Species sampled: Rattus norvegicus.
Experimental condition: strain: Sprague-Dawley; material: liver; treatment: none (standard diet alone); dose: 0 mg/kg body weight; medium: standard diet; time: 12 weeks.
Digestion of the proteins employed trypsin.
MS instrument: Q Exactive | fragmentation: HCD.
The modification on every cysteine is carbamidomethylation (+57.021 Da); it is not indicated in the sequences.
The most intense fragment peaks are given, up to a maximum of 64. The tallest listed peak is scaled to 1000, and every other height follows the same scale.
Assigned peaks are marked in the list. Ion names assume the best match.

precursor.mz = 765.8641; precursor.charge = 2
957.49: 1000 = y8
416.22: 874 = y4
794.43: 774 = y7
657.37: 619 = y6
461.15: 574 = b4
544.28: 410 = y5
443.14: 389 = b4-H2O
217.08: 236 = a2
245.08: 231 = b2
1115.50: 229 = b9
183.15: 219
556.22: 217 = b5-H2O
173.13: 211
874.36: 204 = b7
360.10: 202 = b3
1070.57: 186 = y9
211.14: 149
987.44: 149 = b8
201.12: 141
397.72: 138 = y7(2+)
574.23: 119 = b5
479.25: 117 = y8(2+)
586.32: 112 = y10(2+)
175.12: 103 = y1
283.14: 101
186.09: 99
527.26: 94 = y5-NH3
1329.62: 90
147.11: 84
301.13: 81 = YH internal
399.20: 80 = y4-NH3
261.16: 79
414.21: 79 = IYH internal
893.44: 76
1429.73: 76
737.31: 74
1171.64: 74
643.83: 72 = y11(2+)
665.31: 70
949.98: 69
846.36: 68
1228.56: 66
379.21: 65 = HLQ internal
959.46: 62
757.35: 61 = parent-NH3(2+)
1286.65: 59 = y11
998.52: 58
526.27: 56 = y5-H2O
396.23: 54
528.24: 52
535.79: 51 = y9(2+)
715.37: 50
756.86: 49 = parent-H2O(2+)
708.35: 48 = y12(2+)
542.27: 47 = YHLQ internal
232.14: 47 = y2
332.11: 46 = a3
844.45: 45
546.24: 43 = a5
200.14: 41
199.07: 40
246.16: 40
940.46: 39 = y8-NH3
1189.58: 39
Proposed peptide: DEDTIYHLQPSGR
Confidence: 99%
Other possibilities: none found
Theoretical neutral mass: 1529.7110 Da | Precursor error: +1.7 ppm | Intensity explained: 78% | Backbone bonds with an ion: 11 of 12 | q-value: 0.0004 | Peptide ends: one end was not made by the enzyme | Order not fixed by the main ion series: P10-S11